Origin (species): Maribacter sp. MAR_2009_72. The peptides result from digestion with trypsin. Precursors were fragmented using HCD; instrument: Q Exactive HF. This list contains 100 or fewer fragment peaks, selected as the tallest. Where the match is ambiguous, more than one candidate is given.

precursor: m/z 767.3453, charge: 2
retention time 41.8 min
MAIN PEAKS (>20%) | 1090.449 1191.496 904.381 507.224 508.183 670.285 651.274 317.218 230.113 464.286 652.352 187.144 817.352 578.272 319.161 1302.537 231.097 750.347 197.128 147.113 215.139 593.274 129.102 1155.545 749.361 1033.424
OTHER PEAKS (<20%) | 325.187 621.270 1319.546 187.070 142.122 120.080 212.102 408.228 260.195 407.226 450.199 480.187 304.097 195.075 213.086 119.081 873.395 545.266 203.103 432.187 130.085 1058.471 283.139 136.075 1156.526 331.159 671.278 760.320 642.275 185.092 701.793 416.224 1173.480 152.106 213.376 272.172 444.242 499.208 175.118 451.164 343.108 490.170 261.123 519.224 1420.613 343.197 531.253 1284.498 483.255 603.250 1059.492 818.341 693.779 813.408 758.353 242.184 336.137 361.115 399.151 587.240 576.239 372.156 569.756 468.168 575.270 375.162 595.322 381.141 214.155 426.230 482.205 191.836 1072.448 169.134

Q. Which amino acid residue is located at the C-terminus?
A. Lysine (K)

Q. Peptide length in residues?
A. Residue count: 14.

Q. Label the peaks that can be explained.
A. imm(F) at 120.080, y1-H2O+ at 129.102, y1-NH3+ at 130.085, imm(Y) at 136.075, y1+ at 147.113, int. GE at 187.070, a2+ at 187.144, b2-H2O+ at 197.128, int. TQ-H2O at 212.102, b2+ at 215.139, int. TQ at 230.113, int. MGD at 304.097, y3+ at 319.161, b3-H2O+ at 325.187, int. TQT at 331.159, b3+ at 343.197, int. GMGD at 361.115, b4-H2O+ at 426.230, y4-H2O+ at 432.187, b4+ at 444.242, y4+ at 450.199, b5-H2O+ at 483.255, y5+ at 507.224, y11-H2O++ at 587.240, y12-H2O++ at 651.274, y6+ at 670.285, y13-H2O++ at 701.793, precursor-H2O++ at 758.353, y7+ at 817.352, y8+ at 904.381, y9+ at 1033.424, y10-H2O+ at 1072.448, y10+ at 1090.449, y11-H2O+ at 1173.480, y11+ at 1191.496, y12-NH3+ at 1302.537, y12+ at 1319.546, y13+ at 1420.613

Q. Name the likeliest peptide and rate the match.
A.
1. ITQTGESFYGMGDK, 99%

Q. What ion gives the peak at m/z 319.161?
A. The peak at m/z 319.161 belongs to y3+, i.e. the last 3 residues (GDK), charge 1+.

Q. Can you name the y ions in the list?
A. y1, y3, y4, y5, y6, y7, y8, y9, y10, y11, y12 and y13.

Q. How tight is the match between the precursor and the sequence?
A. From the calculated m/z, 767.3481, an error of -3.7 ppm follows.